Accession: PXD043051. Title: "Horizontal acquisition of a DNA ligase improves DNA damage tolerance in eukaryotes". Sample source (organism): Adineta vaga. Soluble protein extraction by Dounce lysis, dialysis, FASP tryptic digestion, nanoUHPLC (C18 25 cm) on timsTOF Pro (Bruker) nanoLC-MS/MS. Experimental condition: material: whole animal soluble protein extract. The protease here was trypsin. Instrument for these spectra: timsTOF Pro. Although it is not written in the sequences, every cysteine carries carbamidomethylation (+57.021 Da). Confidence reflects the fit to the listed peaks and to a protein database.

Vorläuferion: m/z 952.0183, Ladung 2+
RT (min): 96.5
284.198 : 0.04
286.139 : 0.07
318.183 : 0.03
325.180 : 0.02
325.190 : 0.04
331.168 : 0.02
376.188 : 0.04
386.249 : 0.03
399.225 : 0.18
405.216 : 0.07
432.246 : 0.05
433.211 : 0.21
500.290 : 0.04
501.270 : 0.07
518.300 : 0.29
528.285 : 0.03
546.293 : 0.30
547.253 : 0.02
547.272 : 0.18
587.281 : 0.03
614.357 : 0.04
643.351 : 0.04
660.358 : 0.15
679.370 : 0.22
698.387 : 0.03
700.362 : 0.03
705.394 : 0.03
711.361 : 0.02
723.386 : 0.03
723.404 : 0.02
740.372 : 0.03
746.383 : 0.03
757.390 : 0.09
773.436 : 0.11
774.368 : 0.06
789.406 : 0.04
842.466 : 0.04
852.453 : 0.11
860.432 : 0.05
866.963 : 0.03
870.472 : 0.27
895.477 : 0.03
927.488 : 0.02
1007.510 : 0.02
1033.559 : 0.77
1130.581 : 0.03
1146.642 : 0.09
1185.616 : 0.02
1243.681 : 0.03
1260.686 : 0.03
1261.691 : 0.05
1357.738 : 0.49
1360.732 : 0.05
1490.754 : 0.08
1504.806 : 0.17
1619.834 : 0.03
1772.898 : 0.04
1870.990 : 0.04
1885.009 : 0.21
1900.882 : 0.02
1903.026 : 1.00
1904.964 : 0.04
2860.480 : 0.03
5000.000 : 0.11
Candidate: LGLDFPNLPYLIDGDLK
Assignment confidence: 80%
Could also be: LGLDFPNLPYLLDGDLK (15%)
Annotation for the first candidate: b3 284.198, int. GLD 286.139, int. PNL 325.190, int. LDF 376.188, b4 399.225, y4 432.246, int. GLDF 433.211, a5 518.300, b5-H2O 528.285, b5 546.293, y5 547.272, b6 643.351, y6 660.358, y12++ 679.370, int. PNLPYL 698.387, b7 757.390, y7 773.436, y15++ 866.963, b8 870.472, y16++ 895.477, y9 1033.559, b10 1130.581, y10 1146.642, b11 1243.681, y11 1260.686, y12 1357.738, y13 1504.806, y14 1619.834, y16-NH3 1772.898, precursor 1903.026